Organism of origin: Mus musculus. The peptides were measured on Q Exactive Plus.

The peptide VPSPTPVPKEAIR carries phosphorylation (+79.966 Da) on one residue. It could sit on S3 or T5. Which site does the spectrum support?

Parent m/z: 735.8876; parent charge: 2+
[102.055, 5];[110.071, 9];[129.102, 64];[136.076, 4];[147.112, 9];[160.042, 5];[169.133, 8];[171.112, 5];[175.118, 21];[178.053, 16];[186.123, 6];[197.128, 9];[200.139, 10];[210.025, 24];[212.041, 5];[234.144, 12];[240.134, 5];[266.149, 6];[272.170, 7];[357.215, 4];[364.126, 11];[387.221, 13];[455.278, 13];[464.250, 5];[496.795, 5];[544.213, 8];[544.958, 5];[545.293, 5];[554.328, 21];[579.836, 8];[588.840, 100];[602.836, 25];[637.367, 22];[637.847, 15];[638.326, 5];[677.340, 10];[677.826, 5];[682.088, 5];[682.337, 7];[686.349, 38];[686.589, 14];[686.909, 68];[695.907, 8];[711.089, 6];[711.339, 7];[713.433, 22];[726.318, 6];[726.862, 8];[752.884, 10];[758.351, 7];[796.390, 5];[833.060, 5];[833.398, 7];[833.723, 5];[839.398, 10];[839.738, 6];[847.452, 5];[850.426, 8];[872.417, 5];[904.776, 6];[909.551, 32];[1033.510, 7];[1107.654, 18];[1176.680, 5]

S3 fits b3 at 364.126, y10 2+ at 554.328 and y10 at 1107.654; the alternative, T5, fails to. It sits on S3: VPS[Phospho]PTPVPKEAIR.

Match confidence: 99%
Ion assignments:
102.055  E immonium
169.133  a2
175.118  y1
197.128  b2
266.149  b3-H3PO4
357.215  y6 2+
364.126  b3
455.278  y8 2+
464.250  b5-H3PO4
496.795  y9-H2O 2+
544.213  b5-H2O
554.328  y10 2+
588.840  y11-H3PO4 2+
637.367  y12-H3PO4 2+
677.340  y12-H2O 2+
686.349  y12 2+
686.909  parent-H3PO4 2+
713.433  y6
758.351  b7
909.551  y8
1107.654  y10
1176.680  y11-H3PO4